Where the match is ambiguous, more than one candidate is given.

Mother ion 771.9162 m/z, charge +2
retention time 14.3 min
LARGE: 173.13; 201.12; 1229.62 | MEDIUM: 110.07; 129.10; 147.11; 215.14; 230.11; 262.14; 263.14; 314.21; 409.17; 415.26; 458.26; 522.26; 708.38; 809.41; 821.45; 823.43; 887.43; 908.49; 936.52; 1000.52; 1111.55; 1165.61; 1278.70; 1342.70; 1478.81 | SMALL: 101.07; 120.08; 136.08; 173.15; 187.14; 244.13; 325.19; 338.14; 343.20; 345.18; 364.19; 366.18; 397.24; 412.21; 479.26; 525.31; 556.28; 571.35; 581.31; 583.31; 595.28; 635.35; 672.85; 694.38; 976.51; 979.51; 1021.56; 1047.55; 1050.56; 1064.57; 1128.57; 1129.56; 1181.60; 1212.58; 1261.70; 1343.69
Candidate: SILTQIDHILM[Oxidation]DK
Confidence: 99%
Not ruled out: none
Chemical formula: C67H115N17O22S
Mass error: +3.6 ppm
Share of listed intensity explained: 73%
Bonds covered: 10 of 12
Peak labels:
- 101.07: imm Q
- 110.07: imm H
- 129.10: y1-H2O
- 147.11: y1
- 173.13: a2
- 187.14: internal LT-CO
- 201.12: b2
- 215.14: internal LT
- 230.11: internal TQ
- 244.13: y2-H2O
- 262.14: y2
- 314.21: b3
- 325.19: internal LTQ-H2O
- 343.20: internal LTQ
- 345.18: y3-CH4SO
- 366.18: internal IDH
- 397.24: b4-H2O
- 409.17: y3
- 415.26: b4
- 458.26: y4-CH4SO
- 479.26: internal IDHI
- 522.26: y4
- 525.31: b5-H2O
- 556.28: y9-NH3 2+
- 571.35: y5-CH4SO
- 635.35: y5
- 823.43: y7-CH4SO
- 887.43: y7
- 908.49: b8
- 936.52: y8-CH4SO
- 1000.52: y8
- 1021.56: b9
- 1064.57: y9-CH4SO
- 1111.55: y9-NH3
- 1128.57: y9
- 1165.61: y10-CH4SO
- 1212.58: y10-NH3
- 1229.62: y10
- 1342.70: y11

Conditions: Proteolysis: trypsin. The instrument was Orbitrap Fusion Lumos.